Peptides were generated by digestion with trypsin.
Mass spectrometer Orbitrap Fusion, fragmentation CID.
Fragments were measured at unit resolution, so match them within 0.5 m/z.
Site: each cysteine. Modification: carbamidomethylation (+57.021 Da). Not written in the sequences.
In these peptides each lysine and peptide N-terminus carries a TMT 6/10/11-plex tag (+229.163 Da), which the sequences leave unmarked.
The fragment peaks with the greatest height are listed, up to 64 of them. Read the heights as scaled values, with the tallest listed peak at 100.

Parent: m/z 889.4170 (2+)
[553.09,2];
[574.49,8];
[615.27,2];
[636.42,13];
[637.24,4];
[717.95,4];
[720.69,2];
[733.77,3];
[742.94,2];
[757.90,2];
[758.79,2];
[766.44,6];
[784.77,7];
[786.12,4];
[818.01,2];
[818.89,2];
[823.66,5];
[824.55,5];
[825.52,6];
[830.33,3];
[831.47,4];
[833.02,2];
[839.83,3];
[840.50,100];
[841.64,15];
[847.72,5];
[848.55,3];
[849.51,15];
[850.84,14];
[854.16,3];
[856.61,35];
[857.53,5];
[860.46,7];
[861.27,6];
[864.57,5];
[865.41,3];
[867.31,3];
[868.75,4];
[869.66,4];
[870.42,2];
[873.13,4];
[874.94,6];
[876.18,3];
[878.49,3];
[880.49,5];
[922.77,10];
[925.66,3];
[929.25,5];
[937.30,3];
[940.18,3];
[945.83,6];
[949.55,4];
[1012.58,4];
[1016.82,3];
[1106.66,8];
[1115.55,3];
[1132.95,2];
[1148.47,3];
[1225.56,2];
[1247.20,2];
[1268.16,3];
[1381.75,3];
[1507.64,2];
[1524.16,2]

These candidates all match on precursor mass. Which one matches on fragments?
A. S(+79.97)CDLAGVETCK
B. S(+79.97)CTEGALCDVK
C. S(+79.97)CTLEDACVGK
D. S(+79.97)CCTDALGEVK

(A)
Count the b and y ions that match: 8 for A, 1 for B, 2 for C and 2 for D.

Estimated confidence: secure, 98%
What each peak is:
b3-98 574.49
y4 766.44
p-98^2+ 840.50
y5-18 847.72
b5 856.61
b5 isotope 857.53
y6 922.77
b7 1012.58
y8 1106.66
y10 1381.75